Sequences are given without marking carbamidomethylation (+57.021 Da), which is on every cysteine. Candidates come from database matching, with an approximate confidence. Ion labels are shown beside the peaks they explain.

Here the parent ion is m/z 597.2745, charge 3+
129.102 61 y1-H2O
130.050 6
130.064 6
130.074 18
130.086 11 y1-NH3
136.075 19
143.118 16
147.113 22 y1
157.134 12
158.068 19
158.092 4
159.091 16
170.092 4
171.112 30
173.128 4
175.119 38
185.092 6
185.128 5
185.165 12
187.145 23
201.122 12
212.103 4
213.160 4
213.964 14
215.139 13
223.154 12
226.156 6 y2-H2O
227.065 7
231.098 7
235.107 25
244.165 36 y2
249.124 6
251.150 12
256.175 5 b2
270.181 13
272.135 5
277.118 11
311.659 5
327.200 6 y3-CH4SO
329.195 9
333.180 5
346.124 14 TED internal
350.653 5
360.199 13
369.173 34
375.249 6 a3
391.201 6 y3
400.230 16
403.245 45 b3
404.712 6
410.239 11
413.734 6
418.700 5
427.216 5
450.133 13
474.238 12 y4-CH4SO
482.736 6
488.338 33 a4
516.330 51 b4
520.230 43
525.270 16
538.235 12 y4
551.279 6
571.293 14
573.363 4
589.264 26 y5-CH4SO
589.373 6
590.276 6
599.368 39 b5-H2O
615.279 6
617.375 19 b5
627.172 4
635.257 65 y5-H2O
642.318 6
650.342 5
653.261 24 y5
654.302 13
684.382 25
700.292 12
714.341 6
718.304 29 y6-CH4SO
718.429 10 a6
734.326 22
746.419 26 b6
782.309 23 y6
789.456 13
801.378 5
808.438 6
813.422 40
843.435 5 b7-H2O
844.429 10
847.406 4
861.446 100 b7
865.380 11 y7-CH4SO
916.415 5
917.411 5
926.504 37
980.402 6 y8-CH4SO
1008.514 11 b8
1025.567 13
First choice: RVFITEDFEDM[+15.9949]M[+15.9949]PK
Certainty: 99%
Modifications: oxidation on M11 and oxidation on M12 | Elemental formula: C78H120N18O26S2 | Calculated monoisotopic mass: 1788.8063 Da | Error: -2.6 ppm | Share of listed intensity explained: 46% | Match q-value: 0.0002 | Protein: Histidine kinase/HSP90-like ATPase domain-containing protein (DPMN_005153, A0A9D4MS56) | Protein positions: 416-429 | Protein's organism: Dreissena polymorpha | Precursor neutral mass: 1788.802 Da

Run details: Sample species: Dreissena polymorpha. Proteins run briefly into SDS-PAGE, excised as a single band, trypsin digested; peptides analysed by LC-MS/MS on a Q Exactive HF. The peptides come from proteins digested with trypsin.